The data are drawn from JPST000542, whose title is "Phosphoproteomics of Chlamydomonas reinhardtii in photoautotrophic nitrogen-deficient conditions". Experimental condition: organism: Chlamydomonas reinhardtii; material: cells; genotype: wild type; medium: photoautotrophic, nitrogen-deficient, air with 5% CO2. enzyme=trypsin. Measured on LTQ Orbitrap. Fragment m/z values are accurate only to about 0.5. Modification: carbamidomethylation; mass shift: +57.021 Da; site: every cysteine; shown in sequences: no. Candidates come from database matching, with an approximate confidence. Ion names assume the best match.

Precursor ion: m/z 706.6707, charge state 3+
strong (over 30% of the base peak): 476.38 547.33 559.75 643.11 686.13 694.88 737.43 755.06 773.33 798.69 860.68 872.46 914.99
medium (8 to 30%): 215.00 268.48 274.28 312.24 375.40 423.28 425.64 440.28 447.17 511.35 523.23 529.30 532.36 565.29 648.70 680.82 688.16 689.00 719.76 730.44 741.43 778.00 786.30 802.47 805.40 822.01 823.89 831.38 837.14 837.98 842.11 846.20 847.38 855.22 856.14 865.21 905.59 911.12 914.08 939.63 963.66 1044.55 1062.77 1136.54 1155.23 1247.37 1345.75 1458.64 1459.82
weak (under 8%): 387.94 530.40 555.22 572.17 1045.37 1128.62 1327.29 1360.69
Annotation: 274.28 (y2+ +VR), 375.40 (y3+ +T), 476.38 (y4+ +T), 547.33 (y5+ +A), 773.33 (y7+ +LL), 1136.54 (y10+ +YAE), 719.76 (y13++ +ADD), 755.06 (y14++ +A), 798.69 (y15++ +S), 855.22 (y16++ +L), 523.23 (b4+), 1345.75 (b12+), 1458.64 (b13+ +L), 786.30 (b14++ +L), 822.01 (b15++ +A), 872.46 (b16++ +T), 529.30 (y5-H2O+), 846.20 (y16-H2O++), 312.24 (b3-H3PO4+), 559.75 (b11-H3PO4++), 1360.69 (b13-H3PO4+), 680.82 (b13-H3PO4++), 737.43 (b14-H3PO4++), 914.08 (b17-H2O++), 963.66 (b18-H2O++), 1459.82 (b13+ isotope)
Putative peptide: T[+79.9663]LDLSAADDYAELLATTVR
ID confidence: 65%
Lower-ranked matches: TLDLS[+79.9663]AADDYAELLATTVR, 35%